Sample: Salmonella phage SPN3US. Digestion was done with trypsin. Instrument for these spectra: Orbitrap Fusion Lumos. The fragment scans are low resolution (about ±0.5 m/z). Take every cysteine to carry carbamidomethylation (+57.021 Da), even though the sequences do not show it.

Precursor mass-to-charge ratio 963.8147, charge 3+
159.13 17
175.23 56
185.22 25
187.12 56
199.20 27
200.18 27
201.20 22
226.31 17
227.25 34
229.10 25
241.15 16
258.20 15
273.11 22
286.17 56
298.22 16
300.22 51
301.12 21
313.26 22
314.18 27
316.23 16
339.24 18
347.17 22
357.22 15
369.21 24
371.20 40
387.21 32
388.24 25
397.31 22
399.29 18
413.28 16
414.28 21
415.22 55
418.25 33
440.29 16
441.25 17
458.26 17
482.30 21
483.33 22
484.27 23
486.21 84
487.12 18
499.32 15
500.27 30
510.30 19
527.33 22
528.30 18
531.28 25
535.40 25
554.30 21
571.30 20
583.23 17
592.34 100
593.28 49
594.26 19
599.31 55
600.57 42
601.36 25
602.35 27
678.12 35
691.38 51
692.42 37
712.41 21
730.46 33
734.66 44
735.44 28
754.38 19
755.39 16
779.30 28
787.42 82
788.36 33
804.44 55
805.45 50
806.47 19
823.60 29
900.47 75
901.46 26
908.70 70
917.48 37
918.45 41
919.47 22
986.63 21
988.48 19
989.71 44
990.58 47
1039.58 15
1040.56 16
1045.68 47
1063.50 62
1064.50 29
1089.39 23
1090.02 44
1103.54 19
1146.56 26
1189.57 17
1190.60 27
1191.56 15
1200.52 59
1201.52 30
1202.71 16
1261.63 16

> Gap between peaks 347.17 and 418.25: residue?
Gap: 71.08 | Match: alanine (A) | Residue mass: 71.04

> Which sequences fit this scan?
1) DAVEALLAQYGLADCVHYLGQALAGDR, 99%

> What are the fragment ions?
159.13 (a2); 175.23 (y1); 187.12 (b2); 258.20 (a3); 273.11 (y2-NH3); 286.17 (b3); 347.17 (y3); 415.22 (b4); 418.25 (y4); 458.26 (a5); 486.21 (b5); 487.12 (b5+i); 531.28 (y5); 571.30 (a6); 599.31 (b6); 602.35 (y6); 712.41 (b7); 730.46 (y7 or y13²⁺); 787.42 (y8); 788.36 (y8+i); 823.60 (y15²⁺); 900.47 (y9); 901.46 (y9+i); 908.70 (y17²⁺); 986.63 (b18-H2O²⁺); 1063.50 (y10); 1064.50 (y10+i); 1090.02 (y20²⁺); 1103.54 (a11); 1146.56 (y21²⁺); 1200.52 (y11); 1201.52 (y11+i)

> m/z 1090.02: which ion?
For m/z 1090.02, the assignment is y20²⁺: the last 20 residues (AQYGLADCVHYLGQALAGDR), charge 2+.